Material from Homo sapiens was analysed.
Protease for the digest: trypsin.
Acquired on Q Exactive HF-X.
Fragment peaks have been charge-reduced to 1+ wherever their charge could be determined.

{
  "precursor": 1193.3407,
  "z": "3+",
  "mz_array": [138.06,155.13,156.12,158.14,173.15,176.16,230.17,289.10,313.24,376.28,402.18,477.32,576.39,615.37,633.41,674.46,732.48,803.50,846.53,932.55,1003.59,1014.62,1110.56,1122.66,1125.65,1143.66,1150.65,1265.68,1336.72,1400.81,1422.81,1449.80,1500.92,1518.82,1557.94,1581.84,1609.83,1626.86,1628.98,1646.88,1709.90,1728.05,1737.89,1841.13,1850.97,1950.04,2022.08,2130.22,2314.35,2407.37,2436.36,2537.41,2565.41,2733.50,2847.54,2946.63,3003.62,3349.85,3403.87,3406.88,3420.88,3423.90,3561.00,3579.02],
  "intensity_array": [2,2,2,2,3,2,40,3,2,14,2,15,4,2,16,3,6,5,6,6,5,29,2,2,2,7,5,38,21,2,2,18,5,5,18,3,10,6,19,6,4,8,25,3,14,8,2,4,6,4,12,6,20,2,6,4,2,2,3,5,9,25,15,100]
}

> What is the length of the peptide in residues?
25 residues in total.

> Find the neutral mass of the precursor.
3577.000 Da, i.e. (m/z − 1.00728) × 3.

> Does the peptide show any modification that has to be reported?
Yes, the peptide has a TMT 6/10/11-plex tag on the N-terminus, a TMT 6/10/11-plex tag on K2, carbamidomethylation on C10, a TMT 6/10/11-plex tag on K16 and a TMT 6/10/11-plex tag on K25.

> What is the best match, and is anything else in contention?
(+229.16)-SK(+229.16)EEAFDAIC(+57.02)QLVAGK(+229.16)EPANVGVTK(+229.16)
Chance of being right: 99%

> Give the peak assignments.
cleaved tag 230.17; internal C(+57.02)Q 289.10; y1+ 376.28; internal IC(+57.02)Q 402.18; y2+ 477.32; y3+ 576.39; internal AGK(+229.16)E 615.37; y4+ 633.41; b2+ 674.46; y5+ 732.48; b3+ 803.50; y6+ 846.53; b4+ 932.55; b5+ 1003.59; y8+ 1014.62; a6+ 1122.66; y9-H2O+ 1125.65; y9+ 1143.66; b6+ 1150.65; b7+ 1265.68; b8+ 1336.72; b9+ 1449.80; y10+ 1500.92; y11+ 1557.94; a10+ 1581.84; b10+ 1609.83; y12+ 1628.98; a11+ 1709.90; y13+ 1728.05; b11+ 1737.89; y14+ 1841.13; b12+ 1850.97; b13+ 1950.04

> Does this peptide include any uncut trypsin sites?
2 (after K2 and K16).

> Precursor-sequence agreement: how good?
Taking 1193.3405 as the calculated m/z, the error equals +0.2 ppm.